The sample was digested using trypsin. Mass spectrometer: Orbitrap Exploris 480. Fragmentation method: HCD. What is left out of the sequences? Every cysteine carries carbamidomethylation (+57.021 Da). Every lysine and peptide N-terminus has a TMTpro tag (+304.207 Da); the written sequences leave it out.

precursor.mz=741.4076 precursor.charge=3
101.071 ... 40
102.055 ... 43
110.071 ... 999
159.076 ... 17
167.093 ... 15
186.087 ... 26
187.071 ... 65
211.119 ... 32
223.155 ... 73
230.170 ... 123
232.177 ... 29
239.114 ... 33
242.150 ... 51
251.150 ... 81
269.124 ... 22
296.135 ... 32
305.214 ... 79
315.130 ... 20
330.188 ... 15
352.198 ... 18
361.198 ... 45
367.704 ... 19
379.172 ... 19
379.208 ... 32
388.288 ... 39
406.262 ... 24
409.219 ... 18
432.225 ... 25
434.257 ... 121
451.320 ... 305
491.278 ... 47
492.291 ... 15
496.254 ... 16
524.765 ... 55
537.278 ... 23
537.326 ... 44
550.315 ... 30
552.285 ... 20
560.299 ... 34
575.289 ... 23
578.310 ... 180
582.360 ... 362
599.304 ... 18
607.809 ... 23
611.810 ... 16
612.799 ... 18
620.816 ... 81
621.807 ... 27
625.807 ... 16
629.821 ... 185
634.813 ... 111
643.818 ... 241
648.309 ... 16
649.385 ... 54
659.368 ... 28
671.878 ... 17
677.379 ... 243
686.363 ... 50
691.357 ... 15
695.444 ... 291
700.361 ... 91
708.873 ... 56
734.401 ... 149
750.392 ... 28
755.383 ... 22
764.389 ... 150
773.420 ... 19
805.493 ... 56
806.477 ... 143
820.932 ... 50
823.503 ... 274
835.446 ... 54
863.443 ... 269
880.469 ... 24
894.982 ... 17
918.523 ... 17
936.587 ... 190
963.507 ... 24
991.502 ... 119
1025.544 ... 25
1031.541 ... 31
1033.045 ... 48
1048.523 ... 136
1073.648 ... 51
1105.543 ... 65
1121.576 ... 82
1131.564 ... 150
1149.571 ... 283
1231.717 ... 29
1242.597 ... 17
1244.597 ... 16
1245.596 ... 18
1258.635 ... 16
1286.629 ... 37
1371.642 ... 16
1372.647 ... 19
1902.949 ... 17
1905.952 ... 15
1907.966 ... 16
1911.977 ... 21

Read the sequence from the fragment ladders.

The precursor is at m/z 741.4076, its charge is 3+, and its neutral mass is 2221.201 Da.

We read the y series from the C-terminus, starting from water plus a proton (19.018):
y1 451.320: +432.302 = K(+304.21)
y2 582.360: +131.040 = M
y3 695.444: +113.084 = L/I
y4 823.503: +128.059 = Q
y5 936.587: +113.084 = L/I
y6 1073.648: +137.061 = H
y8 1231.717: +158.069 = a mass that would fit A + S, or G + T
Beyond the last y ion, up to the whole peptide (MH+): 990.49 = a gap, not read here

Starting from a proton (1.007), the b series reads from the N-terminus:
b1 434.257: +433.250 = E with the terminal +304.21
b2 491.278: +57.021 = G
b3 578.310: +87.032 = S
b4 677.379: +99.069 = V
b5 734.401: +57.022 = G
b6 863.443: +129.042 = E
b7 991.502: +128.059 = Q
b8 1048.523: +57.021 = G
b9 1149.571: +101.048 = T
b10 1286.629: +137.058 = H

EGSVGEQGTHLQLMK matches; calculated mass 2221.202 Da. Caveat: nothing in these steps tells L from I.

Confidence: very strong
Explained peaks: {"y1": 451.320, "y2": 582.360, "y3": 695.444, "y4": 823.503, "y5": 936.587, "y6": 1073.648, "y6++": 537.326, "y8": 1231.717, "y11++": 773.420, "y14++": 894.982, "b1": 434.257, "b2": 491.278, "b3": 578.310, "b4": 677.379, "b5": 734.401, "b6": 863.443, "b7": 991.502, "b8": 1048.523, "b9": 1149.571, "b10": 1286.629, "b10++": 643.818, "b11++": 700.361, "b12++": 764.389, "b13++": 820.932, "y4-H2O": 805.493, "y4-NH3": 806.477, "y9-NH3++": 671.878, "b3-H2O": 560.299, "b4-H2O": 659.368, "b9-H2O": 1131.564, "b10-H2O++": 634.813, "b11-H2O++": 691.357, "b12-H2O++": 755.383, "a1": 406.262, "a3": 550.315, "a4": 649.385, "a6": 835.446, "a7": 963.507, "a9": 1121.576, "a10": 1258.635, "GT internal": 159.076, "QG internal": 186.087, "GE internal": 187.071, "TH-CO internal": 211.119, "HL-CO internal": 223.155, "TH internal": 239.114, "LQ internal": 242.150, "HL internal": 251.150, "GTH internal": 296.135, "GEQ internal": 315.130, "THL internal": 352.198, "HLQ internal": 379.208, "GTHL internal": 409.219, "HLQL internal": 492.291, "Imm-Q": 101.071, "Imm-E": 102.055, "Imm-H": 110.071, "tag ion": 305.214}